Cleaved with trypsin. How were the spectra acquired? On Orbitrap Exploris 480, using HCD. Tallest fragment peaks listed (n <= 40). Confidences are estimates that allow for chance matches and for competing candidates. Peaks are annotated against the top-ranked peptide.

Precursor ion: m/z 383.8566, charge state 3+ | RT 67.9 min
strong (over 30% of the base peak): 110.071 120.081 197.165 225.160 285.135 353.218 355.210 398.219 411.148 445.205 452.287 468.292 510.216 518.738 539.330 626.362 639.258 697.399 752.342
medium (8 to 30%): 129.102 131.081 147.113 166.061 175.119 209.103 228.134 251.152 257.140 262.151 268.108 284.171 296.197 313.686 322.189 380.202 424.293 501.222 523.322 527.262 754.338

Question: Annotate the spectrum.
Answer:
  175.12 y1
  262.15 y2
  411.15 y3
  510.22 y4
  639.26 y5
  752.34 y6
  445.21 y7++
  518.74 y8++
  398.22 b3
  527.26 internal FHLE
  110.07 imm. H
  120.08 imm. F

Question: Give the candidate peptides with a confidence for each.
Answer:
* IFHLEVC[Methylthio]SR: 99%

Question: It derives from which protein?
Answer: Signal transducing adapter molecule 2 (Stam2, Q5XHY7), residues 79 to 87; number of other genes with the same peptide: 1.

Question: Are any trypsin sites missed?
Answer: Missed cleavages: none.